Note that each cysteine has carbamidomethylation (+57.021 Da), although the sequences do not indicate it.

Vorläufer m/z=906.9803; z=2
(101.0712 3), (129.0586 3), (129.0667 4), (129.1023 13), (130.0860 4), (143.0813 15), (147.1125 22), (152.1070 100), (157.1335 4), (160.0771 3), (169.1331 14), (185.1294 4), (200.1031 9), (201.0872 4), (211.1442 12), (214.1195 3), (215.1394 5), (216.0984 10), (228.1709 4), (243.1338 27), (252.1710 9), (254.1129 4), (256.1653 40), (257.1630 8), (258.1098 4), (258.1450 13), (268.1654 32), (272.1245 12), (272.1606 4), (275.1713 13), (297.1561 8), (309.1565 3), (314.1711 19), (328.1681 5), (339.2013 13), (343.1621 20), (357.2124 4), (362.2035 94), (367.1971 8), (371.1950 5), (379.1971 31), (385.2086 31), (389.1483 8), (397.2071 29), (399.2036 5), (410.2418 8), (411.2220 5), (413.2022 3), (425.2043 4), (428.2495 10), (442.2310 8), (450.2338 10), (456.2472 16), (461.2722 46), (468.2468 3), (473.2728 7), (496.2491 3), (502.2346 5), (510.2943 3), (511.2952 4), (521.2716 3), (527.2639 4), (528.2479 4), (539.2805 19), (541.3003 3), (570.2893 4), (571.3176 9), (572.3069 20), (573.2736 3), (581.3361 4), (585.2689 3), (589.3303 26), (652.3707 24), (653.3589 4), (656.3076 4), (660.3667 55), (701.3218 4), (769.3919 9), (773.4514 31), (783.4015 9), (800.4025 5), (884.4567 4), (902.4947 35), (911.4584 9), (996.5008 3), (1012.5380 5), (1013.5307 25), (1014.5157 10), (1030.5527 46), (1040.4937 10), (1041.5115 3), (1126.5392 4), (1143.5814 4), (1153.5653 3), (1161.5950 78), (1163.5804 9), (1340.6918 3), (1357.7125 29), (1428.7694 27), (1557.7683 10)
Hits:
- AAIEAK(+68.03)MQELAQVSQK (very strong, 99%)
Modified residues: crotonylation on K6
Calculated monoisotopic mass: 1811.9451 Da
Mass error: +0.5 ppm
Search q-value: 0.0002
From protein: Chaperone protein DnaK (dnaK, P0A6Z0)
Taxon: Escherichia coli
Observed mass: 1811.946 Da
Residues the ladder does not order: none
What each peak is:
m/z 147.1125: y1
m/z 275.1713: y2
m/z 362.2035: y3
m/z 461.2722: y4
m/z 589.3303: y5
m/z 660.3667: y6
m/z 773.4514: y7
m/z 902.4947: y8
m/z 1030.5527: y9
m/z 1161.5950: y10
m/z 1357.7125: y11
m/z 143.0813: b2
m/z 256.1653: b3
m/z 385.2086: b4
m/z 456.2472: b5
m/z 652.3707: b6
m/z 783.4015: b7
m/z 911.4584: b8
m/z 129.1023: y1-H2O
m/z 130.0860: y1-NH3
m/z 257.1630: y2-H2O
m/z 258.1450: y2-NH3
m/z 571.3176: y5-H2O
m/z 572.3069: y5-NH3
m/z 1012.5380: y9-H2O
m/z 1013.5307: y9-NH3
m/z 1143.5814: y10-H2O
m/z 1340.6918: y11-NH3
m/z 367.1971: b4-H2O
m/z 228.1709: a3
m/z 357.2124: a4
m/z 428.2495: a5
m/z 157.1335: AI-CO internal
m/z 185.1294: AI internal
m/z 200.1031: AQ internal
m/z 201.0872: EA internal
m/z 215.1394: IE-CO internal
m/z 216.0984: SQ internal
m/z 243.1338: IE internal
m/z 258.1098: QE internal
m/z 268.1654: AK(+68.03) internal
m/z 314.1711: AIE internal
m/z 328.1681: K(+68.03)M internal
m/z 371.1950: QEL internal
m/z 379.1971: EAK(+68.03)-H2O internal
m/z 389.1483: MQE internal
m/z 397.2071: EAK(+68.03) internal
m/z 399.2036: AK(+68.03)M internal
m/z 442.2310: QELA internal
m/z 502.2346: MQEL internal
m/z 510.2943: IEAK(+68.03) internal
m/z 527.2639: AK(+68.03)MQ internal
m/z 528.2479: EAK(+68.03)M internal
m/z 585.2689: K(+68.03)MQE internal
m/z 101.0712: imm. Q

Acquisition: The sample was taken from Escherichia coli. Experimental condition: material: whole-cell protein; genotype: wild type; extract: crotonyl-lysine peptide enrichment. The protein sample was treated with trypsin for digestion. Mass spectrometer Q Exactive, fragmentation HCD.